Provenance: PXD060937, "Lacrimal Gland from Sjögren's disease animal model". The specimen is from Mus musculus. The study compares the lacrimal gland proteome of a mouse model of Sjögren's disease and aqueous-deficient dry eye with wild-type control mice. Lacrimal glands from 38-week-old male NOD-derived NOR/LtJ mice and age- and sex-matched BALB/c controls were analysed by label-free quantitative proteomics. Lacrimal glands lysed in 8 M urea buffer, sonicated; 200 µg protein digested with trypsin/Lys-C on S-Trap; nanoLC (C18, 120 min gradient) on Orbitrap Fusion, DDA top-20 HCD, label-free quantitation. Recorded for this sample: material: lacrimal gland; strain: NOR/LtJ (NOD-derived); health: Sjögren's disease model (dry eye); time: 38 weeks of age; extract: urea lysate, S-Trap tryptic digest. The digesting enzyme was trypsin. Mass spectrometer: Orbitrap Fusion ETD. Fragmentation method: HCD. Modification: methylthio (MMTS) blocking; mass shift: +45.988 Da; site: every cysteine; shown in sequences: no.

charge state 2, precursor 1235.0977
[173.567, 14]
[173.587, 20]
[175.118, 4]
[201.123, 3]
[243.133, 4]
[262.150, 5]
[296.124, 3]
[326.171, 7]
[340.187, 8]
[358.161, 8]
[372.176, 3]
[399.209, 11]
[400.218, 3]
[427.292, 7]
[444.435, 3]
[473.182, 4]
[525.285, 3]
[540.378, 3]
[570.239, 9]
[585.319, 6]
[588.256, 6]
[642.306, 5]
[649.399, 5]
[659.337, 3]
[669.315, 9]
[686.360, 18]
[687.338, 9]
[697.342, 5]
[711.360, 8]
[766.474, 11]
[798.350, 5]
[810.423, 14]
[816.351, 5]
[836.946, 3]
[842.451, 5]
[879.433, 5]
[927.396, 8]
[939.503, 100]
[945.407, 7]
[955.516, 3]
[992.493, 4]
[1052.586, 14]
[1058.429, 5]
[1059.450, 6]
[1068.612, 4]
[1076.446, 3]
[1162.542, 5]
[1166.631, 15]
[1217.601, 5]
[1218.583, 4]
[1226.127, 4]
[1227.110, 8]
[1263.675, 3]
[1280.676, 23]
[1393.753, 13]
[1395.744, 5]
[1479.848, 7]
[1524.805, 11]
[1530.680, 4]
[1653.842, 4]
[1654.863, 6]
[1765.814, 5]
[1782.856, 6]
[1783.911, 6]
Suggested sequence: ETIEDVEEMLNNLPGVTSVHSR
Assignment confidence: 0.99
Formula: C103H169N29O39S
Explained intensity: 61%
Cleavages seen: 15 of 21
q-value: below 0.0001
Precursor neutral mass: 2468.181 Da
Residues the ladder does not order: E1-D5, G15-V16, S18-V19
Assigned peaks: 939.503 (y9), 1280.676 (y12), 686.360 (y6), 1166.631 (y11), 1052.586 (y10), 1393.753 (y13), 399.209 (y3), 1524.805 (y14), 669.315 (b6-H2O), 570.239 (b5-H2O), 927.396 (b8-H2O), 358.161 (internal-IED), 945.407 (b8), 326.171 (b3-H2O), 1782.856 (y16), 585.319 (y5), 588.256 (b5), 798.350 (b7-H2O), 262.150 (y2), 1058.429 (b9-H2O), 842.451 (y8), 816.351 (b7), 1765.814 (b16-H2O), 175.118 (y1), 1653.842 (y15), 1530.680 (b13), 243.133 (internal-IE), 1076.446 (b9), 201.123 (internal-VT)